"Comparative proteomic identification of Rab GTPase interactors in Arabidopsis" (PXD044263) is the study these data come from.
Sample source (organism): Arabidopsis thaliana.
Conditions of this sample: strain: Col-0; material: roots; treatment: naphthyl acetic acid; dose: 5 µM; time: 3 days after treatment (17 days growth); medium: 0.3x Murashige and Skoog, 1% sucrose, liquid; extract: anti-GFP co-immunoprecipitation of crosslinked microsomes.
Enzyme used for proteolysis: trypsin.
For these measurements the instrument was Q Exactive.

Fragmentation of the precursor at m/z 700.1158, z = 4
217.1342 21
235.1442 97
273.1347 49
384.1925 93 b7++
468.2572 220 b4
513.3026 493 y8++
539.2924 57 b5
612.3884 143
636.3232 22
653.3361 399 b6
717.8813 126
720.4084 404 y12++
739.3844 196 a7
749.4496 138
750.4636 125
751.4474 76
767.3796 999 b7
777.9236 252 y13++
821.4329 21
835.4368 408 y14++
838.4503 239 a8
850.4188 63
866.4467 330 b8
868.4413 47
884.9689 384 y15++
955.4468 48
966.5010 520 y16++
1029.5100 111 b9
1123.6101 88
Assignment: RPVDANNVYVDDSLVDWARPLLNR [high]
Modified residues: none
Theoretical neutral mass: 2796.4307 Da
Explained intensity: 83%
Bonds covered: 10 of 23
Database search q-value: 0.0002